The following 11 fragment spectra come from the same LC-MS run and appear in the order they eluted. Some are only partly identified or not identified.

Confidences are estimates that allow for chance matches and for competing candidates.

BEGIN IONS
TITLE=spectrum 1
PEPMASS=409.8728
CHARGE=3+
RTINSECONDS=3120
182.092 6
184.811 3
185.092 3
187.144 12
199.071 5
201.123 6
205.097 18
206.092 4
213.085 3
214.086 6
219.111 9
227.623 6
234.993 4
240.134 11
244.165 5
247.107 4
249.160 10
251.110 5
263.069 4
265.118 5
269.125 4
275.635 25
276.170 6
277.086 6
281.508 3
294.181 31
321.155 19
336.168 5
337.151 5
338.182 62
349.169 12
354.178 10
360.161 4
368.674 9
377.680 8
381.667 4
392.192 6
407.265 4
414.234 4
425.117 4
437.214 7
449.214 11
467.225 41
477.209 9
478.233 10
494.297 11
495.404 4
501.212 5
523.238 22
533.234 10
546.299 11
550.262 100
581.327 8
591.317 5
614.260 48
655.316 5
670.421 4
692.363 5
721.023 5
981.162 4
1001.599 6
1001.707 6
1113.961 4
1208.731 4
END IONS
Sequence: EKNM(+15.99)QSSIFK, probability 90%
Marked peaks: 240.134 b2-H2O | 251.110 b4-H2O(2+) | 276.170 y2-H2O | 294.181 y2 | 354.178 b3-H2O | 407.265 y3 | 494.297 y4 | 501.212 b4-H2O | 581.327 y5 | 692.363 y6-NH3

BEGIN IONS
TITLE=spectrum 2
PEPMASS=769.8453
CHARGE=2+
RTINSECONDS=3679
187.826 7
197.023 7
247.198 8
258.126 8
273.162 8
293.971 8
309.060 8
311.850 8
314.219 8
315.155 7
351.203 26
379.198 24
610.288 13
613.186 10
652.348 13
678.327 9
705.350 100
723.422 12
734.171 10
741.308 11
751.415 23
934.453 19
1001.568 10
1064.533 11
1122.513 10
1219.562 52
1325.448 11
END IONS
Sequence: TAM(+15.99)PGMSAEDSANLK, probability 60%
Marked peaks: 610.288 y12(2+) | 934.453 y9 | 1122.513 y11 | 1219.562 y12

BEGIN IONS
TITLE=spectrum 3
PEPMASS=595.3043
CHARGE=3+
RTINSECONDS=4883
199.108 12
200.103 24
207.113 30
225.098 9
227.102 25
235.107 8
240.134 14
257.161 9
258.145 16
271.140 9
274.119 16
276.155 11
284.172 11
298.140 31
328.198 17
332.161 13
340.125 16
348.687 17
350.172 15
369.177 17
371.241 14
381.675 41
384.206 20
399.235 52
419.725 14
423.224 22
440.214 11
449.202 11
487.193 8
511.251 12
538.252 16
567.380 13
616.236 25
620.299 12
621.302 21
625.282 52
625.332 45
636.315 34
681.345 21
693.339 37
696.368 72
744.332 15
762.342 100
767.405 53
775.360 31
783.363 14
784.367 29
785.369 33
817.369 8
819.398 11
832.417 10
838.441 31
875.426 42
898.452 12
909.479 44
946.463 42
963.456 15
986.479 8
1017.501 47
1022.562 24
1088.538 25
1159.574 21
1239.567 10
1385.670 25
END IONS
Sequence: KGAAAPEAAAAIHSDFEK, probability 99%
Marked peaks: 199.108 internal PE-CO | 200.103 internal GAA | 225.098 internal HS | 227.102 internal PE | 240.134 b3-NH3 | 257.161 b3 | 258.145 y2-H2O | 271.140 internal GAAA | 276.155 y2 | 298.140 internal APE | 328.198 b4 | 340.125 internal HSD | 348.687 b8(2+) | 369.177 internal AAPE | 371.241 a5 | 381.675 y6(2+) | 384.206 b9(2+) | 399.235 b5 | 419.725 b10(2+) | 423.224 y3 | 440.214 internal PEAAA | 487.193 internal HSDF | 511.251 internal PEAAAA | 538.252 y4 | 625.282 y5 | 625.332 b7 | 681.345 b15(2+) | 693.339 y13(2+) | 696.368 b8 | 744.332 y6-H2O | 762.342 y6 | 767.405 b9 | 819.398 b17(2+) | 838.441 b10 | 875.426 y7 | 909.479 b11 | 946.463 y8 | 1017.501 y9 | 1022.562 b12 | 1088.538 y10 | 1159.574 y11 | 1385.670 y13

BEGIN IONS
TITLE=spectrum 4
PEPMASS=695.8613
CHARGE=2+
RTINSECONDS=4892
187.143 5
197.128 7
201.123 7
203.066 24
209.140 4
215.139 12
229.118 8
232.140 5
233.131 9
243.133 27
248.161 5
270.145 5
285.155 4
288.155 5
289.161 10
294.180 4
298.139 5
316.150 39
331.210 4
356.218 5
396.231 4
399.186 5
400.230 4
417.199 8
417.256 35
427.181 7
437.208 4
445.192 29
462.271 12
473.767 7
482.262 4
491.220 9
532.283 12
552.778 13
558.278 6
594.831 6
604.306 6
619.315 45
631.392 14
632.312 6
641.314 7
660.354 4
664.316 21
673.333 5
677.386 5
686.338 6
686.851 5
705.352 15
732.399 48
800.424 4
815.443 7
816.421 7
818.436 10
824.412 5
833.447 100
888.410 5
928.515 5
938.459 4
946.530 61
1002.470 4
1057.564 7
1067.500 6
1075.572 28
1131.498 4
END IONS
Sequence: SDLELTLSDNRK, probability 99%
Marked peaks: 187.143 internal LT-CO | 197.128 internal LT-H2O | 201.123 internal LS | 203.066 b2 | 215.139 internal LT | 229.118 internal DL | 243.133 internal LE | 288.155 a3 | 298.139 b3-H2O | 316.150 b3 | 356.218 internal LEL | 400.230 y3-NH3 | 417.199 a4 | 417.256 y3 | 427.181 b4-H2O | 445.192 b4 | 473.767 y8(2+) | 532.283 y4 | 558.278 b5 | 594.831 y10(2+) | 619.315 y5 | 641.314 b6-H2O | 686.851 precursor-H2O(2+) | 732.399 y6 | 815.443 y7-H2O | 816.421 y7-NH3 | 833.447 y7 | 928.515 y8-H2O | 946.530 y8 | 1057.564 y9-H2O | 1075.572 y9

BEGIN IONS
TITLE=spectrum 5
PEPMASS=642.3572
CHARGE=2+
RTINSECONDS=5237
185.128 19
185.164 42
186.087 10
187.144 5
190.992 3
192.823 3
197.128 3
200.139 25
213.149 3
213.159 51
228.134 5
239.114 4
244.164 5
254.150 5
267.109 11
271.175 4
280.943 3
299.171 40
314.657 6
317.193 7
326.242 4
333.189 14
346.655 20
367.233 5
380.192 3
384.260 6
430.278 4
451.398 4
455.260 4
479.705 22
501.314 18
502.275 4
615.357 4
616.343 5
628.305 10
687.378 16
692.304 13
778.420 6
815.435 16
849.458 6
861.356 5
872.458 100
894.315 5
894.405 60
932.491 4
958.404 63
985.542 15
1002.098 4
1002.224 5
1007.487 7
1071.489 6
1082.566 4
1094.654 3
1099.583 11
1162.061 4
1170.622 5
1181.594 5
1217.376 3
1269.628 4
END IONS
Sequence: IANIGQADALAAR, probability 99%
Marked peaks: 185.128 b2 | 271.175 a3 | 299.171 b3 | 317.193 y3 | 430.278 y4 | 501.314 y5 | 616.343 y6 | 687.378 y7 | 815.435 y8 | 872.458 y9 | 985.542 y10 | 1082.566 y11-NH3 | 1099.583 y11 | 1170.622 y12

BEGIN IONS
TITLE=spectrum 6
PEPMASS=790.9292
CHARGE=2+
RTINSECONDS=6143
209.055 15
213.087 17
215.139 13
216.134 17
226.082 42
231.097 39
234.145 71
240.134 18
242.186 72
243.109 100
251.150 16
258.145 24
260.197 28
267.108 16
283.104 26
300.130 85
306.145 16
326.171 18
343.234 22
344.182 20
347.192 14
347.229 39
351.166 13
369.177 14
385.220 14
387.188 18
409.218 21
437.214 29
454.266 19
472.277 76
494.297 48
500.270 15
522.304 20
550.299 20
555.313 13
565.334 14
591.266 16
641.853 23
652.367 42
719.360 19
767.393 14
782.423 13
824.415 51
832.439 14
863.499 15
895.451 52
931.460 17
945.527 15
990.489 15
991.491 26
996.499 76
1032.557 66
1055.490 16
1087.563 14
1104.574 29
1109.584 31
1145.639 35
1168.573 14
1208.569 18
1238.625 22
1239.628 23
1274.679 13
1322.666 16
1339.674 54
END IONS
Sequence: LKTELTAGDSAFLSK, probability 99%
Marked peaks: 213.087 internal TE-H2O | 215.139 internal LT | 216.134 y2-H2O | 231.097 internal TE | 234.145 y2 | 242.186 b2 | 306.145 internal SAF | 326.171 internal TEL-H2O | 343.234 b3 | 344.182 internal TEL | 347.229 y3 | 454.266 b4-H2O | 472.277 b4 | 494.297 y4 | 565.334 y5 | 652.367 y6 | 767.393 y7 | 782.423 precursor-NH3(2+) | 824.415 y8 | 895.451 y9 | 996.499 y10 | 1087.563 b11 | 1109.584 y11 | 1238.625 y12 | 1239.628 y12 M+1 | 1339.674 y13

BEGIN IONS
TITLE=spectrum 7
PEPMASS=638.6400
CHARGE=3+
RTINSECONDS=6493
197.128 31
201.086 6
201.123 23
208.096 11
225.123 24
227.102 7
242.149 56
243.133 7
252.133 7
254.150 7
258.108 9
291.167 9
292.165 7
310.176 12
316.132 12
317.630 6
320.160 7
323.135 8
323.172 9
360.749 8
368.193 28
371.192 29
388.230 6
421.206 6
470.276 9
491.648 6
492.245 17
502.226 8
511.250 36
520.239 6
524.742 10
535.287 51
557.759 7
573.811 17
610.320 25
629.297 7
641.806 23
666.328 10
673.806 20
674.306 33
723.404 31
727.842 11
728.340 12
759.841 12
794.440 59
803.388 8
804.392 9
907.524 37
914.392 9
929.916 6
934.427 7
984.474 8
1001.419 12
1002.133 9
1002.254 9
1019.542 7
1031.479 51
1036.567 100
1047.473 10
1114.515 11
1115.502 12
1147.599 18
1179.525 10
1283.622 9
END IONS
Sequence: VTPVGNPAM(+15.99)PMHMPFGSK, probability 90%
Marked peaks: 201.123 b2 | 291.167 y3 | 421.206 y4-NH3 | 535.287 y5 | 641.806 y12-CH4SO(2+) | 666.328 y6 | 673.806 y12(2+) | 674.306 y12(2+) M+1 | 803.388 y7 | 934.427 y8 | 1031.479 y9 | 1114.515 y10-CH4SO
Probable co-eluting peptide: LQELALVNSYK, 2+, precursor 639.36. Ions: 242.149 b2 | 310.176 y2 | 371.192 b3 | 511.250 y4 | 610.320 y5 | 723.404 y6 | 794.440 y7 | 907.524 y8 | 1036.567 y9

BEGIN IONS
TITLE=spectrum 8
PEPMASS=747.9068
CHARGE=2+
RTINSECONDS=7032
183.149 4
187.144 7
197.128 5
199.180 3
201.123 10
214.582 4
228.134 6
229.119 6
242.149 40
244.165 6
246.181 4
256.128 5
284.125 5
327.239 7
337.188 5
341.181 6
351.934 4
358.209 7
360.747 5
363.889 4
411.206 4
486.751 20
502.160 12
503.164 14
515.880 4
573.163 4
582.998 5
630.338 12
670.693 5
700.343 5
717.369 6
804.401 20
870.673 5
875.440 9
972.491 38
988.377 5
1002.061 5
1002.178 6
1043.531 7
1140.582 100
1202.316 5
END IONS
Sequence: AGLIPAPASSPNMIR, probability 99%
Marked peaks: 242.149 b3 | 256.128 internal PAS | 337.188 internal PAPA | 486.751 y9(2+) | 630.338 y5 | 700.343 y6-NH3 | 717.369 y6 | 804.401 y7 | 875.440 y8 | 972.491 y9 | 1043.531 y10 | 1140.582 y11

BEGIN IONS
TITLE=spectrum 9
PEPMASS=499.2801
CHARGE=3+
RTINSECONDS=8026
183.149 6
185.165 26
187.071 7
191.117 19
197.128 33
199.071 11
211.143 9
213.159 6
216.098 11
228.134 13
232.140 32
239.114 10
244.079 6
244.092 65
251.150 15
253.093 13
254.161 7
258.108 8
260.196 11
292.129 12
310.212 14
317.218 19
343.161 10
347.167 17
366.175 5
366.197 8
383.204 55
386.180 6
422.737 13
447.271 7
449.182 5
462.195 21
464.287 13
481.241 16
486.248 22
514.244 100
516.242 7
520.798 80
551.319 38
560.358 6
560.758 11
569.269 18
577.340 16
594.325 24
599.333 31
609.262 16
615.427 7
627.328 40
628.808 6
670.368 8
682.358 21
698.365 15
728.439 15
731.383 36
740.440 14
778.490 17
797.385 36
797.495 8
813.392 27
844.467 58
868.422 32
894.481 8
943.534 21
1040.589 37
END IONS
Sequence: DGAVLPVLHLNGYK, probability 99%
Marked peaks: 216.098 a3 | 228.134 internal GAV | 244.092 b3 | 310.212 internal VLP | 343.161 b4 | 366.197 y6(2+) | 422.737 y7(2+) | 447.271 internal PVLH | 481.241 y4 | 520.798 y9(2+) | 560.358 internal PVLHL | 577.340 y10(2+) | 594.325 y5 | 731.383 y6 | 844.467 y7 | 943.534 y8 | 1040.589 y9
Probable co-eluting peptide: RPEMIADMSFGLK, 3+, precursor 498.92. Ions: 254.161 b2 | 260.196 y2 | 317.218 y3 | 383.204 b3 | 464.287 y4 | 514.244 b4 | 551.319 y5 | 627.328 b5 | 682.358 y6 | 698.365 b6 | 797.385 y7 | 813.392 b7 | 868.422 y8

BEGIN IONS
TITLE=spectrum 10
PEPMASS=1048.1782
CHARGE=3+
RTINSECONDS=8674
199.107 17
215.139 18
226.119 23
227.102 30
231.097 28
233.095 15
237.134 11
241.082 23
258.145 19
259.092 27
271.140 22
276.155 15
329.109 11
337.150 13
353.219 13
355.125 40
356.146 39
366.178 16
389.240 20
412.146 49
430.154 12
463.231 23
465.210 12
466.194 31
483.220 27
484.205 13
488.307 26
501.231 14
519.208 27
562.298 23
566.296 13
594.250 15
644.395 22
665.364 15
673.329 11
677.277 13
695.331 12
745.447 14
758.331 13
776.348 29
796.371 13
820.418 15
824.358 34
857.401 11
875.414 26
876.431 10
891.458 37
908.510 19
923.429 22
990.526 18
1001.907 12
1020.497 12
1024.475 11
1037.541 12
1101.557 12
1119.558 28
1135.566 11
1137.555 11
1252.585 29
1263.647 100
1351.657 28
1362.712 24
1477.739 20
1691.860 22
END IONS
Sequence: EENGVTMEPVEHVTIDVPEEYTGVVIEK, probability 90%
Marked peaks: 231.097 a2 | 241.082 b2-H2O | 258.145 y2-H2O | 259.092 b2 | 271.140 internal NGV | 276.155 y2 | 355.125 b3-H2O | 356.146 internal PEE | 366.178 internal VEH | 389.240 y3 | 412.146 b4-H2O | 430.154 b4 | 463.231 internal PVEH | 488.307 y4 | 519.208 internal PEEY | 562.298 internal PVEHV | 644.395 y6 | 677.277 internal PEEYTG | 745.447 y7 | 908.510 y8 | 1020.497 y18-NH3(2+) | 1037.541 y9 | 1263.647 y11 | 1362.712 y12 | 1477.739 y13 | 1691.860 y15

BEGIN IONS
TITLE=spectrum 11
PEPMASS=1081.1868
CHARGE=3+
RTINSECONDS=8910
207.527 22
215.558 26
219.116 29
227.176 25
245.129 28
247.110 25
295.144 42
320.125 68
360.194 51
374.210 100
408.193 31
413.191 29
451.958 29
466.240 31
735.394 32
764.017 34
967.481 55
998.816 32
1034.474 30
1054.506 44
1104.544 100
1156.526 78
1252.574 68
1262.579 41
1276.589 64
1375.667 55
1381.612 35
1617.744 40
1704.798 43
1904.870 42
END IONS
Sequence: LLM(+15.99)VLDQTPFYAESGGQVGDHGTLETAGYR, probability 90%
Marked peaks: 219.116 internal M(+15.99)V-CO | 227.176 b2 | 245.129 internal PF | 247.110 internal M(+15.99)V | 360.194 internal LM(+15.99)V | 374.210 b3 | 408.193 internal PFY | 466.240 y4 | 967.481 y9 | 1034.474 y20(2+) | 1104.544 y10 | 1156.526 y22(2+) | 1262.579 y24-NH3(2+) | 1276.589 y12 | 1375.667 y13 | 1617.744 y16 | 1704.798 y17 | 1904.870 y19

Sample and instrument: Source organism: Chlorobaculum tepidum TLS. Recorded for this sample: material: whole cell lysate; time: 20 hours post incubation. Peptides were generated by digestion with trypsin. Fragmented using HCD.